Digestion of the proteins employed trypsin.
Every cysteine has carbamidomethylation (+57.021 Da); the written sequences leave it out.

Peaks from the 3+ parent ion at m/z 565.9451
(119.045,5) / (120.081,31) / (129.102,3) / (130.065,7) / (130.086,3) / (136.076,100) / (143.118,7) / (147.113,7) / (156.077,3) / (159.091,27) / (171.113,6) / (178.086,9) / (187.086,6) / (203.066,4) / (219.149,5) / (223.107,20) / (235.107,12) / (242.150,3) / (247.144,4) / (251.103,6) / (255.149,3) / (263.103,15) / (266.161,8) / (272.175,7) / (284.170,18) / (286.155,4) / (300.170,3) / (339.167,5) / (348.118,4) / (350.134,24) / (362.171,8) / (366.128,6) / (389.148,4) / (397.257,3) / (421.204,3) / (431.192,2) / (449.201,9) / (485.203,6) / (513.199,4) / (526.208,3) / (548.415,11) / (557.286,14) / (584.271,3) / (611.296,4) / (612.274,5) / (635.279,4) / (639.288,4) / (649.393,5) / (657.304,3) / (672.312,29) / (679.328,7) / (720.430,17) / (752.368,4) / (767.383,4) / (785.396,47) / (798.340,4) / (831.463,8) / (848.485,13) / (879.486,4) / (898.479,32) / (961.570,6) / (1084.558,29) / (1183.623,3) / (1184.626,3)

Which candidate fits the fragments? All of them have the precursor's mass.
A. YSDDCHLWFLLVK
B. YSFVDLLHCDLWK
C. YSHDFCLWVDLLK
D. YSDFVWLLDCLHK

D, which is YSDFVWLLDCLHK. The b and y ions that match come to 3 for A, 4 for B, 2 for C and 14 for D.

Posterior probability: 99%
Assigned peaks: 147.113 (y1); 284.170 (y2); 397.257 (y3); 557.286 (y4); 672.312 (y5); 785.396 (y6); 898.479 (y7); 1084.558 (y8); 1183.623 (y9); 251.103 (b2); 366.128 (b3); 513.199 (b4); 612.274 (b5); 798.340 (b6); 129.102 (y1-H2O); 130.086 (y1-NH3); 266.161 (y2-H2O); 767.383 (y6-H2O); 348.118 (b3-H2O); 223.107 (a2); 485.203 (a4); 584.271 (a5); 203.066 (int SD); 219.149 (int FV-CO); 235.107 (int DF-CO); 247.144 (int FV); 263.103 (int DF); 272.175 (int WL-CO); 286.155 (int VW); 300.170 (int WL); 350.134 (int SDF); 362.171 (int DFV); 389.148 (int LDC); 449.201 (int SDFV); 526.208 (int DCLH); 120.081 (immonium F); 136.076 (immonium Y); 159.091 (immonium W); 1184.626 (y9 isotope)